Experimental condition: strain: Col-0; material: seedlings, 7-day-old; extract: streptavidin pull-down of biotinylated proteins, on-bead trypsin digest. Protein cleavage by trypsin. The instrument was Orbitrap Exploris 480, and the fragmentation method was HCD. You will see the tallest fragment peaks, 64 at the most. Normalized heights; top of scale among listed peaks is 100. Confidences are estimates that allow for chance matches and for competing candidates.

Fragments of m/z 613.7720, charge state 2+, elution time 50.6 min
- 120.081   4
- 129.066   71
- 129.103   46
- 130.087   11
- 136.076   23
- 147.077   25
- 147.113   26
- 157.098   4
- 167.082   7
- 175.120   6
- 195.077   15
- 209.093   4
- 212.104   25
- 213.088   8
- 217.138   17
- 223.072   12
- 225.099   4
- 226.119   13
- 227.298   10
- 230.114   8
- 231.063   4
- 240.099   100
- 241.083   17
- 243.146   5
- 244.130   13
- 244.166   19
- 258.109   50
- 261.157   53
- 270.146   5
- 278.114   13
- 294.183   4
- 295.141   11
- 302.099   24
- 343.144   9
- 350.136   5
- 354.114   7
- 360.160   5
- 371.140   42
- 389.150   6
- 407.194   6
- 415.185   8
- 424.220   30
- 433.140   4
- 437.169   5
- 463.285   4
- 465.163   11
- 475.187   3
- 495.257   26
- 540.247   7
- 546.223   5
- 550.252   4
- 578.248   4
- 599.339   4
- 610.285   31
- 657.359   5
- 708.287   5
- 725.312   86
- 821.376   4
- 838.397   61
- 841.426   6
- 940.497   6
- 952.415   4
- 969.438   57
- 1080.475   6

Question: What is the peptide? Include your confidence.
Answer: EQMLDDAYNK [99%]

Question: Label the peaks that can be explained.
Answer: 240.099 is b2-H2O; 725.312 is y6; 838.397 is y7; 969.438 is y8; 261.157 is y2; 258.109 is b2; 129.103 is y1-H2O; 371.140 is b3-H2O; 610.285 is y5; 424.220 is y3; 147.113 is y1; 495.257 is y4; 302.099 is internal-DDA; 136.076 is imm Y; 241.083 is b2-NH3; 244.130 is y2-NH3; 278.114 is internal-YN; 130.087 is y1-NH3; 465.163 is internal-DDAY; 230.114 is a2; 415.185 is internal-LDDA; 540.247 is y9-H2O^2; 389.150 is b3; 407.194 is y3-NH3; 1080.475 is y9-NH3; 243.146 is y2-H2O; 708.287 is y6-NH3; 350.136 is internal-DAY; 360.160 is internal-MLD; 952.415 is y8-NH3; 231.063 is internal-DD; 821.376 is y7-NH3; 475.187 is internal-MLDD

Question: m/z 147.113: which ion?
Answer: m/z 147.113 is assigned as y1, that is, the last residue (K), charge 1+.

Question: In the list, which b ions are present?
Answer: b2 and b3.